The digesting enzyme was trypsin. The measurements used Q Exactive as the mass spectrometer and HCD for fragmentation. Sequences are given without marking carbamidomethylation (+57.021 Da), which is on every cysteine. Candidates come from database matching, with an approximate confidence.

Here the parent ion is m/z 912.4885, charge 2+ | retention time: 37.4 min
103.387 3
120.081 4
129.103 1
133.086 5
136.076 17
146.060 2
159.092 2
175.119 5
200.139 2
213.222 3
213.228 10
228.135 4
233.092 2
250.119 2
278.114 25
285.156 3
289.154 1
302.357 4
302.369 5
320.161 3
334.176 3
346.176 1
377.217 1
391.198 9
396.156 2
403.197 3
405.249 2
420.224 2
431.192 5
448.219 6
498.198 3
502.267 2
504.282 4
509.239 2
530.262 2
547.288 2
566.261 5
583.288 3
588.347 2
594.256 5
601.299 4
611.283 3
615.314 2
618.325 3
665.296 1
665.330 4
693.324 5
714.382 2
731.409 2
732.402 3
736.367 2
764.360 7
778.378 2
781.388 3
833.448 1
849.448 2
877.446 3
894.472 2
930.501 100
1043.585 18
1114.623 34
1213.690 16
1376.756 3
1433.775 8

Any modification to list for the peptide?
No, nothing to report.

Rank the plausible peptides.
YNIGYVALPTGSSGAVVR, probability 0.98

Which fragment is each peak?
136.076 Imm-Y | 175.119 y1 | 200.139 internal NI-CO | 228.135 internal NI | 250.119 a2 | 278.114 b2 | 285.156 internal NIG | 320.161 internal GYV | 334.176 internal IGY | 391.198 b3 | 420.224 a4 | 431.192 b4-NH3 | 448.219 b4 | 583.288 a5 | 588.347 y6 | 594.256 b5-NH3 | 611.283 b5 | 693.324 b6-NH3 | 732.402 y8 | 764.360 b7-NH3 | 781.388 b7 | 833.448 y9 | 877.446 b8-NH3 | 894.472 b8 | 930.501 y10 | 1043.585 y11 | 1114.623 y12 | 1213.690 y13 | 1376.756 y14 | 1433.775 y15

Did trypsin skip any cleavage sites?
No, none.

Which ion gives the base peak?
At m/z 930.501: y10, corresponding to the last 10 residues (PTGSSGAVVR), charge 1+.